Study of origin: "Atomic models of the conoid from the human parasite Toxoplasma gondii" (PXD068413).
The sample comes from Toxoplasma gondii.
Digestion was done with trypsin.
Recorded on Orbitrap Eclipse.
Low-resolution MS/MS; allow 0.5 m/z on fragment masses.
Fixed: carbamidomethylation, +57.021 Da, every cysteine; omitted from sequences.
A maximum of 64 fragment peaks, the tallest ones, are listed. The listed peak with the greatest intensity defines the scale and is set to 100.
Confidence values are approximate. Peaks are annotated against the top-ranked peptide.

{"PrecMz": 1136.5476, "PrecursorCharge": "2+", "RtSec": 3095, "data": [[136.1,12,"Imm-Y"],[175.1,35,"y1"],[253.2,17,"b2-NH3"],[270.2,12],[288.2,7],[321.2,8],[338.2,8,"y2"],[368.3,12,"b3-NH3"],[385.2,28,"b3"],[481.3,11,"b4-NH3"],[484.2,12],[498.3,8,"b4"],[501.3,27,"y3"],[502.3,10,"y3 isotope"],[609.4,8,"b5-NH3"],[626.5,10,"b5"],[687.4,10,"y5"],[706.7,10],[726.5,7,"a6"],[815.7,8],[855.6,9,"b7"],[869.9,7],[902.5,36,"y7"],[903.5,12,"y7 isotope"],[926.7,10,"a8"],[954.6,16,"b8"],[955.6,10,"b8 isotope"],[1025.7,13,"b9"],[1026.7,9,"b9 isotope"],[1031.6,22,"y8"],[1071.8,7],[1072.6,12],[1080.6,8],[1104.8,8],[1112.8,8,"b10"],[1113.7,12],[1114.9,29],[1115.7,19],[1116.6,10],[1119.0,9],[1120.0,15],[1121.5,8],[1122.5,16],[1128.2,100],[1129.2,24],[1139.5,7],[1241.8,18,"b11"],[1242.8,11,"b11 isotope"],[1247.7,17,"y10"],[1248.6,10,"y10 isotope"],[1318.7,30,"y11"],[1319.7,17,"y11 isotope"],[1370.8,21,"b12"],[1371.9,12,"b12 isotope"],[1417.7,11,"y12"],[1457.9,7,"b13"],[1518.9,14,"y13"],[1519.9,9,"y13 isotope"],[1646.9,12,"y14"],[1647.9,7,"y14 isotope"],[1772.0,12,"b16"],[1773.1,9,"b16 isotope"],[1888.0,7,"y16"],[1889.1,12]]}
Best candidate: IRDLQQTVASEESQGEYYR - 99%
Elemental formula: C96H150N28O36
Calculated monoisotopic mass: 2271.0768 Da
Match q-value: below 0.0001
Source protein: Uncharacterized protein (TGME49_239300, S8GG84)
Residues: 338-356
Protein's organism: Toxoplasma gondii
Order not shown by the fragments: I1-D3, G15-E16